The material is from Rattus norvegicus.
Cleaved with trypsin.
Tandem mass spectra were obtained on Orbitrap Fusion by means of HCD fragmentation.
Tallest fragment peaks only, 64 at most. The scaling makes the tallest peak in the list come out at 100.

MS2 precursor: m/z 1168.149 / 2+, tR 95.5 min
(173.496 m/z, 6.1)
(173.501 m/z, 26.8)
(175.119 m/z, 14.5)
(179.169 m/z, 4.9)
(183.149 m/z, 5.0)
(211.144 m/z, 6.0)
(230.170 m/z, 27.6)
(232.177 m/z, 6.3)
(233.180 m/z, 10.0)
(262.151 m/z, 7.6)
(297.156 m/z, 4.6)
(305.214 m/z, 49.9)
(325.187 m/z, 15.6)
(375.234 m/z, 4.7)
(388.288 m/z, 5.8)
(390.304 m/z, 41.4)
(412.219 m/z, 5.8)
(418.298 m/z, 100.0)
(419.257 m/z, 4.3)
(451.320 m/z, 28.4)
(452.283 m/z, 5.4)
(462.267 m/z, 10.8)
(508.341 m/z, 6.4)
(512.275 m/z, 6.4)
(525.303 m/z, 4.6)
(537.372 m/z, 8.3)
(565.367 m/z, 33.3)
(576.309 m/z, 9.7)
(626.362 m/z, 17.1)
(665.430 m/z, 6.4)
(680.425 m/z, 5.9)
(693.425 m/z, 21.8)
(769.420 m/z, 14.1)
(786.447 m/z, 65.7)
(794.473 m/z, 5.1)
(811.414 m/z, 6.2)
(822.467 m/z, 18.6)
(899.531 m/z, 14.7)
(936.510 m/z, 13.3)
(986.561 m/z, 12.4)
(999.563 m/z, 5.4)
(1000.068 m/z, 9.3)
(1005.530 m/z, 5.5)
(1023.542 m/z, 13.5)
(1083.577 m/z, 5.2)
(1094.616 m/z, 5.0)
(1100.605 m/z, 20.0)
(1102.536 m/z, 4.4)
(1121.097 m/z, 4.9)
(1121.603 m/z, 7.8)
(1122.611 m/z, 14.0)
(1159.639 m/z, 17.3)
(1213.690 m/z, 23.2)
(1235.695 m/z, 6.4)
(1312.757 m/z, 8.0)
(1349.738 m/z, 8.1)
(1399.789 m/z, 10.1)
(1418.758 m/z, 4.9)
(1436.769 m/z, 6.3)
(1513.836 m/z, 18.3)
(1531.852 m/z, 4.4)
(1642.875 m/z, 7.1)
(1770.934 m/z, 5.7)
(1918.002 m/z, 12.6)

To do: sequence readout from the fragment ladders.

Given a precursor m/z of 1168.149 and a charge of 2+, the neutral mass equals 2334.283 Da.

y series (read from the C-terminus; start 19.018, water plus a proton):
y1 175.119: +156.101 = R
y2 262.151: +87.032 = S
y3 375.234: +113.083 = L/I
y4 462.267: +87.033 = S
y5 576.309: +114.042 = N
y7 786.447: +210.138 = a mass that would fit L/I + P
y8 899.531: +113.084 = L/I
y9 986.561: +87.030 = S
y10 1100.605: +114.044 = N
y11 1213.690: +113.085 = L/I
y12 1312.757: +99.067 = V
y13 1399.789: +87.032 = S
y14 1513.836: +114.047 = N
y15 1642.875: +129.039 = E
y16 1770.934: +128.059 = Q
y17 1918.002: +147.068 = F
Last y ion to MH+: 417.29 = L/I with the terminal +304.21

b series read N-terminus first; origin at a proton (1.007):
b1 418.298: +417.291 = L/I with the terminal +304.21
b2 565.367: +147.069 = F
b3 693.425: +128.058 = Q
b4 822.467: +129.042 = E
b5 936.510: +114.043 = N
b6 1023.542: +87.032 = S
b7 1122.611: +99.069 = V
b8 1235.695: +113.084 = L/I
b9 1349.738: +114.043 = N
b10 1436.769: +87.031 = S

Result: [TMTpro]-LFQENSVLNSL[gap 210.138]NSLSR, incomplete where a mass is shown. Leu and Ile weigh the same, so both are written L.

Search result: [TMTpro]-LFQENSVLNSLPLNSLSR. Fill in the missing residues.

- PL: calculated 210.137, observed 210.138
Calculated mass 2334.287 Da; observed 2334.283 Da.

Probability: 0.99
Fragment assignments: 175.119: y1, 183.149: LP-CO internal, 211.144: LP internal, 262.151: y2, 305.214: tag ion, 325.187: PLN internal, 375.234: y3, 390.304: a1, 412.219: NSLP internal, 418.298: b1, 462.267: y4, 525.303: PLNSL internal, 537.372: a2, 565.367: b2, 576.309: y5, 665.430: a3, 693.425: b3, 769.420: y7-NH3, 786.447: y7, 794.473: a4, 822.467: b4, 899.531: y8, 936.510: b5, 986.561: y9, 1005.530: b6-H2O, 1023.542: b6, 1083.577: y10-NH3, 1094.616: a7, 1100.605: y10, 1122.611: b7, 1159.639: p-NH3^2, 1213.690: y11, 1235.695: b8, 1312.757: y12, 1349.738: b9, 1399.789: y13, 1418.758: b10-H2O, 1436.769: b10, 1513.836: y14, 1531.852: b11-H2O, 1642.875: y15, 1770.934: y16, 1918.002: y17